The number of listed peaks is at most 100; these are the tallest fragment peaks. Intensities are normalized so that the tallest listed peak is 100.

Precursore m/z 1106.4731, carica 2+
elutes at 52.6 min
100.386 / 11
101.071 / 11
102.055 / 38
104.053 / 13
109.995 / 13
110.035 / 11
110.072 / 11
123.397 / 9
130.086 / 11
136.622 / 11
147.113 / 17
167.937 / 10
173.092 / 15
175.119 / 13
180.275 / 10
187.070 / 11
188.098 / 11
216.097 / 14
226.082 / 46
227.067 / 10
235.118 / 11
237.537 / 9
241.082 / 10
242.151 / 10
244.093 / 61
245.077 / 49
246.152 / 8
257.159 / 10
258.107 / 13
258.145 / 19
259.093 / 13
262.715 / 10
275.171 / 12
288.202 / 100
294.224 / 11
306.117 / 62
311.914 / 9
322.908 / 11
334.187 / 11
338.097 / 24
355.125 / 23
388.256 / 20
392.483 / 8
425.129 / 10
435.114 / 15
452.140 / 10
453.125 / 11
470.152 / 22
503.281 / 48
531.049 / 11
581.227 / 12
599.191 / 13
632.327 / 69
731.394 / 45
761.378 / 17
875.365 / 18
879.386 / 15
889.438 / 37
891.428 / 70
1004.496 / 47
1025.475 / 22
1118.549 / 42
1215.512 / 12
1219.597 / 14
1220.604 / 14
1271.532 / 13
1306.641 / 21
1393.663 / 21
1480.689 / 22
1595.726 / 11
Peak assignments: y1 147.113, y2 275.171, y3 388.256, y4 503.281, y5 632.327, y6 731.394, y7 891.428, y8 1004.496, y9 1118.549, y10 1219.597, y11 1306.641, y12 1393.663, y13 1480.689, b2 244.093, y1-NH3 130.086, y2-H2O 257.159, y2-NH3 258.145, b2-H2O 226.082, b2-NH3 227.067, b3-H2O 355.125, b4-H2O 470.152, b5-H2O 599.191, a1 102.055, a2 216.097, int. LQ 242.151, int. ED 245.077, immonium Q 101.071, y10 iso1 1220.604
Proposed sequence: ENEDENSSSTNLC[Carbamidomethyl]VEDLQK isolated at M+1
Est. probability: 85%
Alternative assignments: another sequence or form (15%)
Modified residues: carbamidomethylation on C13; Intensity explained: 54%; Protein match: Lymphoid-specific helicase (HELLS, Q9NRZ9); Measured neutral mass: 2210.932 Da (M+1 peak); Stretches of unproven order: E1-N2, E3-N6

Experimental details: The sample analysed here came from Homo sapiens. The study maps site-specific nuclear protein phosphorylation in resting T lymphocytes and in T lymphocytes stimulated with IL-2 for five minutes. SILAC labelling mixes both states in every run, and phosphopeptides were enriched with TiO2. The experiment was done in three biological replicates, each fractionated into several runs. Sample details: material: T lymphocyte nuclei; extract: TiO2 phosphopeptide enrichment; silac mix: resting vs IL-2 stimulated 5 min. The digest was prepared with trypsin. The method of fragmentation was HCD.